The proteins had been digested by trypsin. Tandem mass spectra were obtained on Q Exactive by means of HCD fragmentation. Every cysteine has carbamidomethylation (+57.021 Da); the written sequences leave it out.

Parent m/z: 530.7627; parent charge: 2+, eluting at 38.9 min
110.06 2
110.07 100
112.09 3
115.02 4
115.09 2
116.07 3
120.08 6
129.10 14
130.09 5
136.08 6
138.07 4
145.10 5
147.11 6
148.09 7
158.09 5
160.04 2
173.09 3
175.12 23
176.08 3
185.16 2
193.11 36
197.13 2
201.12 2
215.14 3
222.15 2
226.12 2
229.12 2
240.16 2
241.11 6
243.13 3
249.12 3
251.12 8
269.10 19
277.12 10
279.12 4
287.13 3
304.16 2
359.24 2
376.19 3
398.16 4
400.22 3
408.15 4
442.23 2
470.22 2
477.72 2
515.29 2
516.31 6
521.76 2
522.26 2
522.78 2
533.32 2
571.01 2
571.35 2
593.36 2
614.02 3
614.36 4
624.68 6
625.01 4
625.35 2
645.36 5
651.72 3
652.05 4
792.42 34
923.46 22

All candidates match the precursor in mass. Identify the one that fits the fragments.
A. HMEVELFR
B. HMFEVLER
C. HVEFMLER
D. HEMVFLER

HMFEVLER, option B. The b and y ion matches total 4 for A, 7 for B, 3 for C and 3 for D.

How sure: 99%
Annotated peaks: 110.07 (immonium H), 112.09 (immonium R-NH3), 120.08 (immonium F), 158.09 (y1-NH3), 175.12 (y1), 201.12 (internal EV-CO), 215.14 (internal LE-CO), 229.12 (internal EV), 241.11 (a2), 243.13 (internal LE), 249.12 (internal FE-CO), 251.12 (internal MF-CO), 269.10 (b2), 277.12 (internal FE), 279.12 (internal MF), 287.13 (y2-NH3), 304.16 (y2), 376.19 (internal FEV), 398.16 (b3-H2O), 400.22 (y3-NH3), 408.15 (internal MFE), 516.31 (y4), 521.76 (parent-H2O 2+), 522.26 (parent-H2O 2+ iso1), 645.36 (y5), 792.42 (y6), 923.46 (y7)